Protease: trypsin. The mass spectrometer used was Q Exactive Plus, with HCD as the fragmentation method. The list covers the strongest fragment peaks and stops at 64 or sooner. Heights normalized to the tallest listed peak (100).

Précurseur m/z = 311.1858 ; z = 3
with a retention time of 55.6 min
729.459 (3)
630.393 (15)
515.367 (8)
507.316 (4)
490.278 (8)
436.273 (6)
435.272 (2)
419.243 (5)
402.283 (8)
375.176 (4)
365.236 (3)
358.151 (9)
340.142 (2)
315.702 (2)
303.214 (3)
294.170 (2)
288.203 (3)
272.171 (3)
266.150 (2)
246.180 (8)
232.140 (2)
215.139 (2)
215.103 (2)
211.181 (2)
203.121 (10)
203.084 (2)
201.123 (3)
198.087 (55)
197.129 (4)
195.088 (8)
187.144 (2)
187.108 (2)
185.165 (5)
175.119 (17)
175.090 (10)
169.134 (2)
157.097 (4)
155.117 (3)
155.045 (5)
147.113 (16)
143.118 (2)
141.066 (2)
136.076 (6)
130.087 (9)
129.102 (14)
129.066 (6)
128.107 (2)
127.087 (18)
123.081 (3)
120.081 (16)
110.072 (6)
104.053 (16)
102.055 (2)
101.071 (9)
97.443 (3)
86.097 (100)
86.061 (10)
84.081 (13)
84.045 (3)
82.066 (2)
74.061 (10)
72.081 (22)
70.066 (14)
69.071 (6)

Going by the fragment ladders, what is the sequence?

Precursor: m/z 311.1858; charge: 3+; neutral mass: 930.536 Da.

For the y series, read from the C-terminus and start from water plus a proton (19.018):
y1 175.119: +156.101 = R
y2 303.214: +128.095 = K
y3 402.283: +99.069 = V
y4 515.367: +113.084 = L/I
y5 630.393: +115.026 = D
y6 729.459: +99.066 = V
Step from the final y ion to the whole peptide (MH+): 202.08 = a gap (could be A + M, or T + T, in either order)

What the steps support is <gap 202.08>VDLVKR; they leave the rest open. Read L as L or I.

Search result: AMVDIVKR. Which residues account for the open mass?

The gap of 202.08 is AM, calculated 202.078.
Peptide mass: 930.532 Da (calculated).

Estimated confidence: 99%
Labelled peaks: y1 = 175.119 | y2 = 303.214 | y3 = 402.283 | y4 = 515.367 | y5 = 630.393 | y5^2+ = 315.702 | y6 = 729.459 | y6^2+ = 365.236 | b2 = 203.084 | a2 = 175.090 | immonium V = 72.081 | immonium K-NH3 = 84.081 | immonium L/I = 86.097 | immonium M = 104.053